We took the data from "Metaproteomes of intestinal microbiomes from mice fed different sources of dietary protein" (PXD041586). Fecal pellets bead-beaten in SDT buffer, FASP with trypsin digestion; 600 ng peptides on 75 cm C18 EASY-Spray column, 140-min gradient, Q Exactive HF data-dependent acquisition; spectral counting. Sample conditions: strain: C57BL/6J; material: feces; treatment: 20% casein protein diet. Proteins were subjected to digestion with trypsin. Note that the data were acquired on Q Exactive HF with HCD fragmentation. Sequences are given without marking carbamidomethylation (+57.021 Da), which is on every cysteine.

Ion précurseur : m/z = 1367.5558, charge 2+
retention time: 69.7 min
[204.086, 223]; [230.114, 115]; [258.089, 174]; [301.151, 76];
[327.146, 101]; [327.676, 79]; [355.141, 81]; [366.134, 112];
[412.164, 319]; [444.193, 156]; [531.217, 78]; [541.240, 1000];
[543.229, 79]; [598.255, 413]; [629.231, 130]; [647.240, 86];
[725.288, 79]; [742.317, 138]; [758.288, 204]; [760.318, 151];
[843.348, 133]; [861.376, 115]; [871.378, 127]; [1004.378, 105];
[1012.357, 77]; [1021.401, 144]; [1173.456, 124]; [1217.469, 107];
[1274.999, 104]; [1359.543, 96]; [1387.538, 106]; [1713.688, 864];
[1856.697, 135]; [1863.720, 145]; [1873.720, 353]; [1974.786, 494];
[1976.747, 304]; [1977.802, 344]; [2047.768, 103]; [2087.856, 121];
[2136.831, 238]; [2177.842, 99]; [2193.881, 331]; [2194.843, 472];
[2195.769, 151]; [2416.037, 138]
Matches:
1. TQAGCEITCPDNSHYELCGPPCPA | very likely, 90%
Modified residues: only the fixed ones
Formula: C111H168N32O41S4
Calculated mass: 2733.0928 Da
Error: +1.6 ppm
Explained intensity: 68%
Cleavages seen: 11 of 23
Protein match: Mucin-2 (Fcgbp, E9Q9C6)
Residues: 1522-1545
Neutral mass: 2733.097 Da
Residues whose order the peaks leave open: T1-Q2, G4-E6, P10-E16, P21-A24
Ion assignments: 230.114 (b_2), 258.089 (internal CP), 301.151 (b_3), 355.141 (internal PPC), 412.164 (internal CGPP), 444.193 (y_4), 541.240 (y_5), 598.255 (y_6), 629.231 (b_6-H2O), 647.240 (b_6), 742.317 (b_7-H2O), 758.288 (y_7), 760.318 (b_7), 861.376 (b_8), 871.378 (y_8), 1004.378 (b_9-NH3), 1021.401 (b_9), 1217.469 (y_21++), 1713.688 (y_15), 1856.697 (y_16-NH3), 1863.720 (b_16), 1873.720 (y_16), 1974.786 (y_17), 2087.856 (y_18), 2136.831 (b_18), 2193.881 (b_19)